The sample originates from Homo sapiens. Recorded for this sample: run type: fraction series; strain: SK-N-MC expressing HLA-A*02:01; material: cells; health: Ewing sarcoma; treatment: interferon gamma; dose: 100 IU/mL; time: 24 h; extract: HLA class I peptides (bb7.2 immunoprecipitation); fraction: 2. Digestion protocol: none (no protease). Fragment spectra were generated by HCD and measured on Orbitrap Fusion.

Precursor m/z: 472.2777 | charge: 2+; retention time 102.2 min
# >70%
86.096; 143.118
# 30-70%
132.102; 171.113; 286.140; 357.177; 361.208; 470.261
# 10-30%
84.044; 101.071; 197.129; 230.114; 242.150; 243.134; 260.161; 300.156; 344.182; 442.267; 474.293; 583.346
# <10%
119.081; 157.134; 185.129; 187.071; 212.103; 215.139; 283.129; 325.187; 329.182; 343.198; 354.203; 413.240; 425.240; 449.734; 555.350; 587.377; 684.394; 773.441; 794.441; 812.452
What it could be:
* GLDAIITQL 99%
PTMs: none
Elemental formula: C42H74N10O14
Monoisotopic mass: 942.5386 Da
Matched intensity: 95%
Organism: Homo sapiens
Observed mass: 942.541 Da
Residues the ladder does not order: G1-L2
Matched peaks: y1 = 132.102, y2 = 260.161, y3 = 361.208, y4 = 474.293, y5 = 587.377, y7 = 773.441, b2 = 171.113, b3 = 286.140, b4 = 357.177, b5 = 470.261, b6 = 583.346, b7 = 684.394, b8 = 812.452, y2-18 = 242.150, y2-17 = 243.134, y3-18 = 343.198, y3-17 = 344.182, b8-18 = 794.441, a2 = 143.118, a4 = 329.182, a5 = 442.267, a6 = 555.350, AI-28 internal = 157.134, AI internal = 185.129, DA internal = 187.071, IT-18 internal = 197.129, TQ-18 internal = 212.103, IT internal = 215.139, TQ internal = 230.114, LDA internal = 300.156, LDAI internal = 413.240, imm. Q-17 = 84.044, imm. L/I = 86.096, imm. Q = 101.071